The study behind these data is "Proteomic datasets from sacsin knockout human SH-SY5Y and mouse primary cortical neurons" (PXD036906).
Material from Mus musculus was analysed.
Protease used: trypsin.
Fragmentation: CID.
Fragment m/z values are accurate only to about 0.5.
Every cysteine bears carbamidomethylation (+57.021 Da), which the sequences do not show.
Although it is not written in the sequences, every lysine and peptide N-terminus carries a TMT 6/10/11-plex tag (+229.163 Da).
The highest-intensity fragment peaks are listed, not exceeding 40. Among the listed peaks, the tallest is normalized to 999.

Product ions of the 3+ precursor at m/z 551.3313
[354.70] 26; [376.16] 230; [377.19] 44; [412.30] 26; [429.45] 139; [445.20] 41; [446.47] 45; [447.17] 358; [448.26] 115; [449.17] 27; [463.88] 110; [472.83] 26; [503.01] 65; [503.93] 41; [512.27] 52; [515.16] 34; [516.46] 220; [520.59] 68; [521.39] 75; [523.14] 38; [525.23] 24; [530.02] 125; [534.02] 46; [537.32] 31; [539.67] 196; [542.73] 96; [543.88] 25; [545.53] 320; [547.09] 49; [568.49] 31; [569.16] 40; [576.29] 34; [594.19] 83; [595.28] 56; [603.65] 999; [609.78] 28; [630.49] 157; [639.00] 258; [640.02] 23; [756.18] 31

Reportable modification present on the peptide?
No.

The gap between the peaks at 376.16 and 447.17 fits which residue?
The spacing comes out at 71.01. That corresponds to alanine (A), residue mass 71.04.

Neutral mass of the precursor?
1650.972 Da, where the mass equals 3 times (m/z − 1.00728).

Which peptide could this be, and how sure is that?
QSVVLTSNFAK
Conf.: high

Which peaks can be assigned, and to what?
376.16	y1
377.19	y1 isotope
429.45	b6(2+)
445.20	b2
447.17	y2
448.26	y2 isotope
463.88	b7-H2O(2+)
530.02	b8(2+)
545.53	precursor-H2O(3+)
594.19	y3
603.65	b9(2+)
639.00	b10(2+) or y10-H2O(2+)

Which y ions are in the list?
y1, y2 and y3.